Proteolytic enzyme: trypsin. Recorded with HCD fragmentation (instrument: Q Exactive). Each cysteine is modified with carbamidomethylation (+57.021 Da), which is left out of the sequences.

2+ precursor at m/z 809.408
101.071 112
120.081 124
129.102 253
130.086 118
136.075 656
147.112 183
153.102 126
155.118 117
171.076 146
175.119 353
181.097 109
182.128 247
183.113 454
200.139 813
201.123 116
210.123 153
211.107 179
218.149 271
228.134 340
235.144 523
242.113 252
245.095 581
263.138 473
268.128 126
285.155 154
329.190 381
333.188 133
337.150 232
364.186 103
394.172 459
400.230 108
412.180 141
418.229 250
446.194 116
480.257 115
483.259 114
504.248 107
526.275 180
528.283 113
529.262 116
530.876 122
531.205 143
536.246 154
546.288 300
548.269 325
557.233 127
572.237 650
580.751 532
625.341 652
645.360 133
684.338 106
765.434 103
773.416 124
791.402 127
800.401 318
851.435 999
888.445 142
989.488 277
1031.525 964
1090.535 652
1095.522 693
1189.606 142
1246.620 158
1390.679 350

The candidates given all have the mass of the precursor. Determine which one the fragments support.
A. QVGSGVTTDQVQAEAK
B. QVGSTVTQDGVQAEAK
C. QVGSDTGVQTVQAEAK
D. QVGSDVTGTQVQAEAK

A, peptide QVGSGVTTDQVQAEAK.

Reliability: high, 99%
Ion assignments: a1+ (101.071), y1-H2O+ (129.102), y1-NH3+ (130.086), y1+ (147.112), a2+ (200.139), y2-NH3+ (201.123), b2-H2O+ (210.123), b2-NH3+ (211.107), y2+ (218.149), b2+ (228.134), b3-NH3+ (268.128), b3+ (285.155), b5-NH3+ (412.180), y4+ (418.229), b6+ (528.283), y5-NH3+ (529.262), y5+ (546.288), y6+ (645.360), y7+ (773.416), prec-H2O++ (800.401), y8+ (888.445), y9+ (989.488), y10+ (1090.535), y11+ (1189.606), y12+ (1246.620), y14+ (1390.679)
Likely interfering peptide: YVTSAPM(ox)PEPQAPGR, 2+, precursor 808.89. Ions: y1+ (175.119), b2+ (263.138), y3+ (329.190), b3+ (364.186), y4+ (400.230), y6+ (625.341), y8+ (851.435), y10+ (1095.522)